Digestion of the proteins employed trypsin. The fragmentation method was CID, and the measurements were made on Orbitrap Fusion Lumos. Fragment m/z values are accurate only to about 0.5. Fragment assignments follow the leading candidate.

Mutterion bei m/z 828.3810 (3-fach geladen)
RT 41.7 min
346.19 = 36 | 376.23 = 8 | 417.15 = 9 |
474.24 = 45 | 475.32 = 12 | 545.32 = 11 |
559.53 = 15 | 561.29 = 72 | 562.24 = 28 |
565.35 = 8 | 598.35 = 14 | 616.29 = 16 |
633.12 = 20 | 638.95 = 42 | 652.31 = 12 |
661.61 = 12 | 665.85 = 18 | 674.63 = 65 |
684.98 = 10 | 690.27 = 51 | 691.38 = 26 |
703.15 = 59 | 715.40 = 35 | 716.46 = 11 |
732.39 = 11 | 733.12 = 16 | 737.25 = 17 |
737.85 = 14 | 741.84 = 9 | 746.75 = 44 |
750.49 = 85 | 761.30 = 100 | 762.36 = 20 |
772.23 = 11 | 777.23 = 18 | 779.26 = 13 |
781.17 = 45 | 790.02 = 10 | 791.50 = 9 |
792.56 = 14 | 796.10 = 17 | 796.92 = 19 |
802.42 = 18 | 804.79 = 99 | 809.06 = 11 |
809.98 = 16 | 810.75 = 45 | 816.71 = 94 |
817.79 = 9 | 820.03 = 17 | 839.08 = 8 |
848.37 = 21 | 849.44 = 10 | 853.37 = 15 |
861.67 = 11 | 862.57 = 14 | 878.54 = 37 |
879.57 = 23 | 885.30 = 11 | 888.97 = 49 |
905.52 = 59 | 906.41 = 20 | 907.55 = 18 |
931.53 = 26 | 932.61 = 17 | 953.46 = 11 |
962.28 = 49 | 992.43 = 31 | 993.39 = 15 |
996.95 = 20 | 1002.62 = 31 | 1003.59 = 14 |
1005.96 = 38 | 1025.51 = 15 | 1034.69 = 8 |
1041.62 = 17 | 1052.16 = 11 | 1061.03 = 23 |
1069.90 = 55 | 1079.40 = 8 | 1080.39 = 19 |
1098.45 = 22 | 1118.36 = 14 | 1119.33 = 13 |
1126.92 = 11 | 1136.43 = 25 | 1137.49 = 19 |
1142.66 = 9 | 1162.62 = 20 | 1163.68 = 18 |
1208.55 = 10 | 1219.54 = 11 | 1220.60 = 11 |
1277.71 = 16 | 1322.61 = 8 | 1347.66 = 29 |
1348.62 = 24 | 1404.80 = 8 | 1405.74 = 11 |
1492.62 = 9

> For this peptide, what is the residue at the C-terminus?
Residue: arginine (R).

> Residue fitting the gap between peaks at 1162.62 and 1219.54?
Observed 56.92, residue mass 57.02, matched to glycine (G).

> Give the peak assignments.
* 346.19 = y4
* 417.15 = y5 +A
* 474.24 = y6 +G
* 561.29 = y7 +S
* 690.27 = y8 +E
* 761.30 = y9 +A
* 848.37 = y10 +S
* 905.52 = y11 +G
* 992.43 = y12 +S
* 1079.40 = y13 +S
* 1136.43 = y14 +G
* 633.12 = y16 2+ +GA
* 661.61 = y17 2+ +G
* 545.32 = b3 +[+229.1629]-SLD
* 715.40 = b5 +GL
* 802.42 = b6 +S
* 931.53 = b7 +E
* 1002.62 = b8 +A
* 1162.62 = b9 +C[+57.0215]
* 1219.54 = b10 +G
* 1347.66 = b12 +GA
* 703.15 = b13 2+ +G
* 746.75 = b14 2+ +S
* 790.02 = b15 2+ +S
* 962.28 = b19 2+
* 1069.90 = b22 2+ +SGA
* 1098.45 = b23 2+ +G
* 475.32 = y6 isotope
* 562.24 = y7 isotope
* 691.38 = y8 isotope
* 716.46 = b5 isotope
* 762.36 = y9 isotope
* 849.44 = y10 isotope
* 906.41 = y11 isotope
* 932.61 = b7 isotope
* 993.39 = y12 isotope
* 1003.59 = b8 isotope
* 1137.49 = y14 isotope
* 1348.62 = b12 isotope

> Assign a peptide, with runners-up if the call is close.
- [+229.1629]-SLDGLSEAC[+57.0215]GGAGSSGSAESGAGGGR - 99%

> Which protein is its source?
BLOC-1-related complex subunit 6 (BORCS6, Q96GS4), residues 168 to 193.

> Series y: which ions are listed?
y4, y5, y6, y7, y8, y9, y10, y11, y12, y13, y14, y16 and y17.

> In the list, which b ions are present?
b3, b5, b6, b7, b8, b9, b10, b12, b13, b14, b15, b19, b22 and b23.